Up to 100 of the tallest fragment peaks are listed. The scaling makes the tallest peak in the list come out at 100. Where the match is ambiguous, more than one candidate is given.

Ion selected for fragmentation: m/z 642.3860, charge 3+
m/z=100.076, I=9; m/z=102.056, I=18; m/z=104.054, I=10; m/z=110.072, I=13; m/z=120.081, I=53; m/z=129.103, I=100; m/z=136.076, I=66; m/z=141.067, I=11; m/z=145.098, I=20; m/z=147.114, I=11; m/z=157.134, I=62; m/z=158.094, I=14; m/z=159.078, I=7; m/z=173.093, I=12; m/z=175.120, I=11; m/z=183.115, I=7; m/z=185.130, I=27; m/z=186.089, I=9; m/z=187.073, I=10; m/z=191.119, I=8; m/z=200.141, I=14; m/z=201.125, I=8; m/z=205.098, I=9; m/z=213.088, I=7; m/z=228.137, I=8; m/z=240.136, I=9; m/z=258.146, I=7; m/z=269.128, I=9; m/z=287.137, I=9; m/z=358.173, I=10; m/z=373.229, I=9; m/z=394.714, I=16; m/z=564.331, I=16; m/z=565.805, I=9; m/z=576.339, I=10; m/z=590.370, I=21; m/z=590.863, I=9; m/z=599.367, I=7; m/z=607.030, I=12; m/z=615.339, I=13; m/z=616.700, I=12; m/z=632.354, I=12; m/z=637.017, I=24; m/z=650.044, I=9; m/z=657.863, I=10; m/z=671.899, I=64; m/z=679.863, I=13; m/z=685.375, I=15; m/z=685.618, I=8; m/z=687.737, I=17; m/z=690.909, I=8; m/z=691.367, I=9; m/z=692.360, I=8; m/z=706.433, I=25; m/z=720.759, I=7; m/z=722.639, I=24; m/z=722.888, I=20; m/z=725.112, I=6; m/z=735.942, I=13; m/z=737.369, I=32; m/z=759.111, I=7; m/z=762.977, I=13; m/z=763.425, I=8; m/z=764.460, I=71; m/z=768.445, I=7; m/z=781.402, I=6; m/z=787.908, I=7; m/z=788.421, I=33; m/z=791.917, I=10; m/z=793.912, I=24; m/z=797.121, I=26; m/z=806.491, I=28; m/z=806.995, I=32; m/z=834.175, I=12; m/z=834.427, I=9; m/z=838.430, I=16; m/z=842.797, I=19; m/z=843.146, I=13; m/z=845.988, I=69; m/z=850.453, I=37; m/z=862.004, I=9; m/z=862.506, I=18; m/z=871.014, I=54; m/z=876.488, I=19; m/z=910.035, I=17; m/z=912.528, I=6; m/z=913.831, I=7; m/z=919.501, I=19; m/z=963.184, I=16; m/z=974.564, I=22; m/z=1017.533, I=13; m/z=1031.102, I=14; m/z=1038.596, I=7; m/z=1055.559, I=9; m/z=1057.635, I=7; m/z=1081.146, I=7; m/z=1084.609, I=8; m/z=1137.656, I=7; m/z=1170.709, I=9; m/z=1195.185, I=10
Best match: AIESIGAILDKKSPELLK - 90%
Modified residues: none; Formula: C87H153N21O27; Calculated mass: 1924.1245 Da; Mass error: +6.1 ppm; Matched intensity: 24%; Bond coverage: 7 of 17; From protein: RsbT co-antagonist protein RsbRD, N-terminal domain (DEACI_0671, A0A8S0WED7); Organism: Acididesulfobacillus acetoxydans
Annotation:
102.056,immonium E
129.103,y1-H2O+
147.114,y1+
157.134,a2+
185.130,b2+
706.433,y13++
762.977,y14++
806.491,y15++
806.995,y15++ isotope
862.004,y16-H2O++
862.506,y16-NH3++
871.014,y16++
1057.635,y9+
1170.709,y10+

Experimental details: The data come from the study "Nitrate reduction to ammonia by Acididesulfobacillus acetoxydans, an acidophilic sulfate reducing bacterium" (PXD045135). The sample was taken from Acididesulfobacillus acetoxydans. Conditions of this sample: strain: DSM 29876; material: cells; medium: anoxic basal medium with glycerol and yeast extract; time: mid-exponential phase; treatment: sulfate as electron acceptor (20 mM sulfate). The enzyme used for digestion was trypsin. Acquisition: HCD on Orbitrap Exploris 480.